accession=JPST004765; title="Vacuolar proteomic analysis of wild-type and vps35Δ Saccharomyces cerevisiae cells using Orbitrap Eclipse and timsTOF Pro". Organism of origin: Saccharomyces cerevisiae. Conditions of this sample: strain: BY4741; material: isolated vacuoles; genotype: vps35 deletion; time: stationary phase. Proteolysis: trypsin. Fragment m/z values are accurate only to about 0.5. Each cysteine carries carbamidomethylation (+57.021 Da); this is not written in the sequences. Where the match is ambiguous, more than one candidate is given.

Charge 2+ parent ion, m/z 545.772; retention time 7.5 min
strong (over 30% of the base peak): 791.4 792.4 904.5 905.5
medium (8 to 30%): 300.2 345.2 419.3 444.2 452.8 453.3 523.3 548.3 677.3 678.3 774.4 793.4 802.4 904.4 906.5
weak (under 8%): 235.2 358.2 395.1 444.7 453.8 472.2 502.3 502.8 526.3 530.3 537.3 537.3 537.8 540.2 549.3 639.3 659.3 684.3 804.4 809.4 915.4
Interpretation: SVINEEGQSK
Match probability: 0.99
Calculated mass: 1089.5302 Da
Organism: Saccharomyces cerevisiae
Termini: one end was not made by the enzyme
Annotated peaks: 300.2 b3, 345.2 y3-17, 419.3 y4, 452.8 y8^2, 502.3 y9^2, 526.3 b5-17, 530.3 y5-18, 548.3 y5, 549.3 y5+i, 659.3 y6-18, 677.3 y6, 678.3 y6+i, 774.4 y7-17, 791.4 y7, 792.4 y7+i, 904.5 y8, 905.5 y8+i